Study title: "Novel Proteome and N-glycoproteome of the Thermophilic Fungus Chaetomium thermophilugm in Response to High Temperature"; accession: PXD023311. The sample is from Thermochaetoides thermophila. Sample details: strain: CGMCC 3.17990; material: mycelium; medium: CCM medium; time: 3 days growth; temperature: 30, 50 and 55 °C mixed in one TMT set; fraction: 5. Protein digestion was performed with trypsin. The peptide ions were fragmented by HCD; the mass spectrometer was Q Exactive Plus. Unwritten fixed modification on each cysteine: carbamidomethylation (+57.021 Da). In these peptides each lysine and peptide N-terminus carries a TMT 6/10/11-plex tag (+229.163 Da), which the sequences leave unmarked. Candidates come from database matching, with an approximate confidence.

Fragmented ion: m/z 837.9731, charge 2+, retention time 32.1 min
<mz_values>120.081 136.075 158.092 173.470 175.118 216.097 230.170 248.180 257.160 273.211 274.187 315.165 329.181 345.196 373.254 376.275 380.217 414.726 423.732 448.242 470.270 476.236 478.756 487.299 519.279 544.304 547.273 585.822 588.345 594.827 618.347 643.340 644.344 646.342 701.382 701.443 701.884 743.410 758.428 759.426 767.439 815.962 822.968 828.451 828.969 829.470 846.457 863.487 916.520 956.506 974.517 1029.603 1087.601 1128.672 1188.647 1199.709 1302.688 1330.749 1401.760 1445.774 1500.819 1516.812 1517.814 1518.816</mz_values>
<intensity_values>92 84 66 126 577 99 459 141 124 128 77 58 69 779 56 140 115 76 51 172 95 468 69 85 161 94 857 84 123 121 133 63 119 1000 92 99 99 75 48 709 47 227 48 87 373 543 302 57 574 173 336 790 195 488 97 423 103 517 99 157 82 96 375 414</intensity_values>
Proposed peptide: DMAVLSQLTNVVR (secure, 99%)
Elemental formula: C69[13C]4H128N19[15N]O22S
Share of listed intensity explained: 77%
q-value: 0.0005
From protein: glucan endo-1,3-beta-D-glucosidase (CTHT_0003990, G0RZS2)
Organism: Chaetomium thermophilum
Precursor neutral mass: 1673.932 Da
Order not fixed by the main ion series: none
Interpreted peaks: 175.118: y(1), 274.187: y(2), 373.254: y(3), 487.299: y(4), 588.345: y(5), 916.520: y(8), 1029.603: y(9), 1128.672: y(10), 1199.709: y(11), 1330.749: y(12), 345.196: b(1), 476.236: b(2), 547.273: b(3), 646.342: b(4), 759.426: b(5), 846.457: b(6), 974.517: b(7), 1087.601: b(8), 1188.647: b(9), 1302.688: b(10), 1401.760: b(11), 1500.819: b(12), 158.092: y(1)-NH3, 257.160: y(2)-NH3, 470.270: y(4)-NH3, 828.451: b(6)-H2O, 956.506: b(7)-H2O, 448.242: a(2), 519.279: a(3), 618.347: a(4), 828.969: prec-H2O++, 216.097: internal SQ, 315.165: internal TNV, 329.181: internal LSQ, 230.170: intact tag, 829.470: prec-H2O++ iso1